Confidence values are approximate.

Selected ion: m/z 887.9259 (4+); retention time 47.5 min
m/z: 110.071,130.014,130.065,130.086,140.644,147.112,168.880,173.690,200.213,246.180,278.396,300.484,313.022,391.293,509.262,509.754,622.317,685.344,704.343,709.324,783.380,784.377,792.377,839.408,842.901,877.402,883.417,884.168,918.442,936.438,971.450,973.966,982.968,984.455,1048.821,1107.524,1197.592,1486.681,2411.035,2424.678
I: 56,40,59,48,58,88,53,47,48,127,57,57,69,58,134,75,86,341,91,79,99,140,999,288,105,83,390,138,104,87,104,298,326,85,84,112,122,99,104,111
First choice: FLSHHLAEYVHGSQAWTPPADGEGAGKEEAEVK via the M+1 peak, probability 0.90
Molecular formula: C158H231N43O51; Calculated monoisotopic mass: 3546.6804 Da; Explained intensity: 63%; From protein: Tripartite motif-containing protein 44 (TRIM44, Q96DX7); Protein's organism: Homo sapiens; Measured neutral mass: 3547.674 Da (M+1 peak); Residues the ladder does not order: F1-V10, G12-Q14, P19-E23, G24-K27, E28-E31
Identified fragments: H immonium 110.071, y1-NH3+ 130.086, y1+ 147.112, y2+ 246.180, y10++ 509.262, y6+ 704.343, y16-H2O++ 783.380, y16++ 792.377, b15++ 839.408, y17++ 842.901, precursor-NH3++++ 883.417, y19++ 971.450, b17-H2O++ 973.966, b17++ 982.968, y22++ 1107.524, b10+ 1197.592, y15+ 1486.681

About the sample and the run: The sample material stems from Homo sapiens. Enzymatic digestion was performed using trypsin. Fragmentation by HCD.